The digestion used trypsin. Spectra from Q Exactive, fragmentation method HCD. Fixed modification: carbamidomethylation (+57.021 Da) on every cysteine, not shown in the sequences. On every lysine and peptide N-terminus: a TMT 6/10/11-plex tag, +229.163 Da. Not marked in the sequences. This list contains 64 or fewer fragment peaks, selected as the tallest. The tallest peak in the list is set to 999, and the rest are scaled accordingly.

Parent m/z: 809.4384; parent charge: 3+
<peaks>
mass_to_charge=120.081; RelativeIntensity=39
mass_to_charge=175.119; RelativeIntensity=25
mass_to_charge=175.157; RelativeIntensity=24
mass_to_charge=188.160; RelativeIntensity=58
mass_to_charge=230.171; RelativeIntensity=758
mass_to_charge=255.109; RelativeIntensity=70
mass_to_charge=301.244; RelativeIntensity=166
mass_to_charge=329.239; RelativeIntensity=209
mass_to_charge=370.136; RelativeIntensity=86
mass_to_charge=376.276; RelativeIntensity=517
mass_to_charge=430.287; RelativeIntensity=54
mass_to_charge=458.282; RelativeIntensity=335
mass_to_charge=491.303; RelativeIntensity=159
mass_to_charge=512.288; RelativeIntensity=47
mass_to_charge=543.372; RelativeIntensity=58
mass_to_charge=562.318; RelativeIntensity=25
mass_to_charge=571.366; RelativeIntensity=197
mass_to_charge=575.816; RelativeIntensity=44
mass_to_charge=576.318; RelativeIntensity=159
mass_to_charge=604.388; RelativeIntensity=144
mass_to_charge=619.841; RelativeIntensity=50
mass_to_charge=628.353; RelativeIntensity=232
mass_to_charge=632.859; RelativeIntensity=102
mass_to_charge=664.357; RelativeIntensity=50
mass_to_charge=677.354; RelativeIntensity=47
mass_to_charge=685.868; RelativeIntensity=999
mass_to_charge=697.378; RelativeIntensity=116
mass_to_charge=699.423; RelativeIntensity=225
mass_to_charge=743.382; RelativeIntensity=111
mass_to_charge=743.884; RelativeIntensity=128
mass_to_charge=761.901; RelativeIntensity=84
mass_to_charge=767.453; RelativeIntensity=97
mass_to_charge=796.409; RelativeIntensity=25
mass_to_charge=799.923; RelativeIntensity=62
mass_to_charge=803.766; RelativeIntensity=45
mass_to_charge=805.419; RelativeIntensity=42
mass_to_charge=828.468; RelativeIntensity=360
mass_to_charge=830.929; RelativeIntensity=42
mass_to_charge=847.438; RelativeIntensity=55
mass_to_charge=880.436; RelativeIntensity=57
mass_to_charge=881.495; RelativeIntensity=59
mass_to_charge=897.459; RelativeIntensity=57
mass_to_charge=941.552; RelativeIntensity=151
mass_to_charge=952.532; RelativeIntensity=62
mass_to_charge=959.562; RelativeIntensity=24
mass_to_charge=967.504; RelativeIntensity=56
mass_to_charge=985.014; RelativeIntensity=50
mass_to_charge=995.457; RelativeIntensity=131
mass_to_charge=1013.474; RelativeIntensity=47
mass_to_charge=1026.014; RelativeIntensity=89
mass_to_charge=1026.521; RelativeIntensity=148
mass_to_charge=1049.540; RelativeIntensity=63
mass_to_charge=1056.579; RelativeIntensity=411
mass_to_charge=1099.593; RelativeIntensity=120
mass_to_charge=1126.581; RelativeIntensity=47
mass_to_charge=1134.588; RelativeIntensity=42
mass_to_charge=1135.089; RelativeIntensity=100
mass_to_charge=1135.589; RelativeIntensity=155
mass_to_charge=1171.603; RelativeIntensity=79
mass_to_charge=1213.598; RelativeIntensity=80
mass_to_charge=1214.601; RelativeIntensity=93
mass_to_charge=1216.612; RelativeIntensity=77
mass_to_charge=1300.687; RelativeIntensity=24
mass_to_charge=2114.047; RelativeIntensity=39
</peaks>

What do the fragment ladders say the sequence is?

The 3+ precursor ion, m/z 809.4384, has neutral mass 2425.293 Da.

The y ions, taken from the C-terminus, build up from water plus a proton (19.018):
y1 376.276: +357.258 = K(+229.16)
y2 491.303: +115.027 = D
y3 604.388: +113.085 = L/I
y4 767.453: +163.065 = Y
y5 881.495: +114.042 = N
y6 952.532: +71.037 = A
y7 1099.593: +147.061 = F
Delta (MH+ - last y): 1326.71 = residues not identified by this step

Reading from the N-terminal end, the b series starts at a proton (1.007):
b1 329.239: +328.232 = V with the terminal +229.16
b2 458.282: +129.043 = E
b3 571.366: +113.084 = L/I
b4 699.423: +128.057 = Q
b5 828.468: +129.045 = E
b6 941.552: +113.084 = L/I
b7 1056.579: +115.027 = maybe D
b8 1171.603: +115.024 = D

From b 1171.603, y 1099.593 and the neutral mass: 156.11 = R

These singly charged ions give only part of the sequence: VELQEL[115.027]DRFANYLDK. Leu and Ile weigh the same, so both are written L.

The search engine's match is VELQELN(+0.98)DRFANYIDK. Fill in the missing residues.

N(+0.98) accounts for the 115.027 gap (calc. 115.027).
The whole peptide comes to 2425.289 Da, against 2425.293 measured.

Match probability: 0.99
Peaks accounted for: 376.28: y1, 491.30: y2, 604.39: y3, 767.45: y4, 881.50: y5, 952.53: y6, 1099.59: y7, 628.35: y8(2+), 685.87: y9(2+), 743.38: y10(2+), 799.92: y11(2+), 985.01: y14(2+), 1049.54: y15(2+), 329.24: b1, 458.28: b2, 571.37: b3, 699.42: b4, 828.47: b5, 941.55: b6, 1056.58: b7, 1171.60: b8, 664.36: b9(2+), 1026.01: b15(2+), 619.84: y8-NH3(2+), 677.35: y9-NH3(2+), 301.24: a1, 430.29: a2, 543.37: a3, 803.77: precursor-NH3(3+), 120.08: imm(F), 230.17: cleaved tag, 743.88: y10(2+) iso1, 1026.52: b15(2+) iso1